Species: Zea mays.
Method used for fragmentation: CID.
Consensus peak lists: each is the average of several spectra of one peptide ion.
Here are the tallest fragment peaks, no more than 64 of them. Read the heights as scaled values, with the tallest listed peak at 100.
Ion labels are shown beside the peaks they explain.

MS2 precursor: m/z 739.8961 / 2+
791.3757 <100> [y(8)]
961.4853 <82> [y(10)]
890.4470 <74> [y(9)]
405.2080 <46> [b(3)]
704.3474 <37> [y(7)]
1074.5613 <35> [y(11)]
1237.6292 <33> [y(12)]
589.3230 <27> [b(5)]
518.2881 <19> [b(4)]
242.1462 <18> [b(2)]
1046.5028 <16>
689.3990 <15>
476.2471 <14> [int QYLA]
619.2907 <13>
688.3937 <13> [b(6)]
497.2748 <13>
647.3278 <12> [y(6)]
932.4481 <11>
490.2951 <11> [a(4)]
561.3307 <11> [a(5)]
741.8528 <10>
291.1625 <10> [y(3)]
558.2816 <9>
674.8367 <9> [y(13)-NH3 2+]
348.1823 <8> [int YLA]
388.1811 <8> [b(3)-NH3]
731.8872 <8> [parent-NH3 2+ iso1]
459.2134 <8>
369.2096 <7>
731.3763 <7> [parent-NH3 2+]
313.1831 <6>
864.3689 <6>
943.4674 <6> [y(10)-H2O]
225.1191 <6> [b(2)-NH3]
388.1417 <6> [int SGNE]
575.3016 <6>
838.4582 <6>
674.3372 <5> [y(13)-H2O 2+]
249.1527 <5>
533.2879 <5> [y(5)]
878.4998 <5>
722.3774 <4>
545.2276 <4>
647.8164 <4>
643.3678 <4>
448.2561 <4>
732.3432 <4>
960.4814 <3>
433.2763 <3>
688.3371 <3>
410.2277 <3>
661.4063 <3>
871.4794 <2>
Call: LQYLAVSGNELSGK, 0.99
Mods: none
Molecular formula: C65H107N17O22